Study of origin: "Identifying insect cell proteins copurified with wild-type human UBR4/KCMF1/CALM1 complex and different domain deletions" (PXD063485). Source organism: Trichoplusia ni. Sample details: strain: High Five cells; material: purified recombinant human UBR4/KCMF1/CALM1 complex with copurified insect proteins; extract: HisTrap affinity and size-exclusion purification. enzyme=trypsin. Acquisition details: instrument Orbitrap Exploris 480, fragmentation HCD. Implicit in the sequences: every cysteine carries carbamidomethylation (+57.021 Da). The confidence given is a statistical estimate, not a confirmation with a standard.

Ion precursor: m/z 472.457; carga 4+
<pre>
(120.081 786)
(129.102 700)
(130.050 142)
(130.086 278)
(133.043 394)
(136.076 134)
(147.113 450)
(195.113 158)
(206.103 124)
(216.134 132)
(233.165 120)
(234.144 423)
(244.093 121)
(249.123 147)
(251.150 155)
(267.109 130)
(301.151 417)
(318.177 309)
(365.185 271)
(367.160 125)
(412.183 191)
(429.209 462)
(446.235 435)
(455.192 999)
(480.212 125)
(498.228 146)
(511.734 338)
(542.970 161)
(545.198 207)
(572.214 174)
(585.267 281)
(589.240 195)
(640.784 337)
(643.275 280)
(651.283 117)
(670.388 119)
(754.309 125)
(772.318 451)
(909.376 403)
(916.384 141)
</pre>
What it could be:
#1 KGDQCEFLHEYDMSK (99%)
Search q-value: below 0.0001
Protein: Cleavage and polyadenylation specificity factor subunit 4 (LOC113497864, A0A7E5VYL7)
Observed mass: 1885.799 Da
Order taken from the database: K1-D3
Fragment matches: 120.081 = imm. F, 129.102 = y1-H2O, 130.086 = y1-NH3, 133.043 = imm. C(cam), 136.076 = imm. Y, 147.113 = y1, 206.103 = b4-H2O 2+, 216.134 = y2-H2O, 234.144 = y2, 244.093 = internal DQ, 251.150 = internal LH, 267.109 = internal HE, 301.151 = b3, 365.185 = y3, 412.183 = b4-NH3, 429.209 = b4, 455.192 = y7 2+, 480.212 = y4, 511.734 = y8 2+, 545.198 = internal HEYD, 572.214 = b5-NH3, 585.267 = y9 2+, 589.240 = b5, 640.784 = y10-H2O 2+, 643.275 = y5, 754.309 = y6-H2O, 772.318 = y6, 909.376 = y7